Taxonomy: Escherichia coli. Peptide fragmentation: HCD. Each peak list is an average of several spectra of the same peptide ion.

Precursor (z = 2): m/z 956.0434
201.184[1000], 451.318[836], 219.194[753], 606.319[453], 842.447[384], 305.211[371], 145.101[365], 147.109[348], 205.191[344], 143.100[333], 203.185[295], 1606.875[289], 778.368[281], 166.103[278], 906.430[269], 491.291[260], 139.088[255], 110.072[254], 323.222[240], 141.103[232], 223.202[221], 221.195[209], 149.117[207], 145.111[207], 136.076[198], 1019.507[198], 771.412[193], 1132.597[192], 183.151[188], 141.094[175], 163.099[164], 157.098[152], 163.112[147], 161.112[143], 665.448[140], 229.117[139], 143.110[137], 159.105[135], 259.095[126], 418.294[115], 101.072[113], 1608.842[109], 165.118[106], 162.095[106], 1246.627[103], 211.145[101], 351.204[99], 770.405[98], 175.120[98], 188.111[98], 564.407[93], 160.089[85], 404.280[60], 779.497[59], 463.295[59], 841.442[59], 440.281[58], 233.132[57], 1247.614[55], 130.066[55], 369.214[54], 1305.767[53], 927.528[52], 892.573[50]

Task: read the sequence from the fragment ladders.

Precursor m/z = 956.0434, charge = 2+, neutral mass = 1910.072 Da.

Here is the y series, read from the C-terminus and starting from water plus a proton (19.018):
y1 451.318: +432.300 = K(+304.21)
y2 564.407: +113.089 = L/I
y3 665.448: +101.041 = T
y4 779.497: +114.049 = N
y5 892.573: +113.076 = L/I
y? 1305.767: +413.194 = residues not identified by this step
From the final y ion to the whole peptide (MH+): 605.31 = a gap, perhaps D + W, after taking off the terminal +304.21

Reading from the N-terminal end, the b series starts at a proton (1.007):
b1 491.291: +490.284 = W with the terminal +304.21
b2 606.319: +115.028 = D
b4 778.368: +172.049 = a gap, perhaps D + G
b5 906.430: +128.062 = Q
b6 1019.507: +113.077 = L/I
b7 1132.597: +113.090 = L/I
b8 1246.627: +114.030 = N
Final b -> MH+ less water: 646.44 = residues not identified by this step

These steps get as far as [+304.2054]-WD<gap 172.049>QLLNTLK[+304.2054], leaving the gaps open. L = Leu or Ile.

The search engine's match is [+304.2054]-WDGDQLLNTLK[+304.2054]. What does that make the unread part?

172.049 = GD (calculated 172.048)
The peptide's calculated mass is 1910.072 Da.

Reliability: 99%
Fragment ions: 451.32 (y1+ +K[+304.2054]) | 564.41 (y2+ +L) | 665.45 (y3+ +T) | 779.50 (y4+ +N) | 892.57 (y5+ +L) | 1305.77 (y9+) | 491.29 (b1+ +[+304.2054]-W) | 606.32 (b2+ +D) | 778.37 (b4+ +GD) | 906.43 (b5+ +Q) | 1019.51 (b6+ +L) | 1132.60 (b7+ +L) | 1246.63 (b8+ +N) | 463.30 (a1+) | 101.07 (immonium Q) | 305.21 (cleaved tag) | 1247.61 (b8+ 13C)